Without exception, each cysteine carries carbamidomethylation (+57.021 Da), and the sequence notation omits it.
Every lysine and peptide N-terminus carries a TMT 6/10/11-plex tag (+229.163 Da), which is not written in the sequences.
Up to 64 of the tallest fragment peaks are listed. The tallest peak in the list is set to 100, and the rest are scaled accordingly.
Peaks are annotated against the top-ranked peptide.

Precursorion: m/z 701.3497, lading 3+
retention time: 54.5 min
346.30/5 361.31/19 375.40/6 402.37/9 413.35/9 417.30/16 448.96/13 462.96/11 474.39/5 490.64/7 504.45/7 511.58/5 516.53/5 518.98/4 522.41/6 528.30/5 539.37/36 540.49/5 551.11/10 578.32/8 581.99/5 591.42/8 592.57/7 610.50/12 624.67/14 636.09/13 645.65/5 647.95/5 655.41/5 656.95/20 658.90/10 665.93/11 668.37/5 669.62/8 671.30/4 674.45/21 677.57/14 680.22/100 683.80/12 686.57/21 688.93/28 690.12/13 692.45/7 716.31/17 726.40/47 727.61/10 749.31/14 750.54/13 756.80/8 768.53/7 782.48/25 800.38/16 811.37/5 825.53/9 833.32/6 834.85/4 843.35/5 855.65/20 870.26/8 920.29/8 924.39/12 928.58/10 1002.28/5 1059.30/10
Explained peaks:
* 417.30 = y3
* 726.40 = y6
* 855.65 = y7
* 677.57 = y11^2
* 782.48 = y13^2
* 402.37 = b2
* 539.37 = b3
* 749.31 = b5
* 375.40 = b5^2
* 448.96 = b6^2
* 551.11 = b8^2
* 624.67 = b9^2
* 688.93 = b10^2
* 843.35 = b13^2
* 680.22 = b10-H2O^2
* 540.49 = b3+i
Candidates, best first:
  GDHPIM[+15.9949]M[+15.9949]GFEPLVNQR, probability 99%
Cleavages seen: 8 of 15; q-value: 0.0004; From protein: N-alpha-acetyltransferase 35, NatC auxiliary subunit (NAA35, Q5VZE5); Position in protein: 292-307; Species: Homo sapiens; Neutral mass: 2101.027 Da; Order not fixed by the main ion series: G1-D2, P4-I5, M7-G8, P11-V13, N14-R16

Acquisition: In terms of species, the sample is from Homo sapiens. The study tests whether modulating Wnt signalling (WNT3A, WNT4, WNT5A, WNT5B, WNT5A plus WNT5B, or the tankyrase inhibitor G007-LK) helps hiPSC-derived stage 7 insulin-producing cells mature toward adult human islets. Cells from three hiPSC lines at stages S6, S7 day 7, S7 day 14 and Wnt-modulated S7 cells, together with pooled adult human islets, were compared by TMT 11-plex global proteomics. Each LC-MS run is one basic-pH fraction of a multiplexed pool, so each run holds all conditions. Experimental condition: run type: fraction series; material: hiPSC-derived pancreatic endocrine cells and adult pancreatic islets (mixed in TMT pool); extract: basic pH reversed-phase peptide fraction. Digest: trypsin. Data were collected with CID fragmentation on Orbitrap Fusion. Fragment m/z values are accurate only to about 0.5.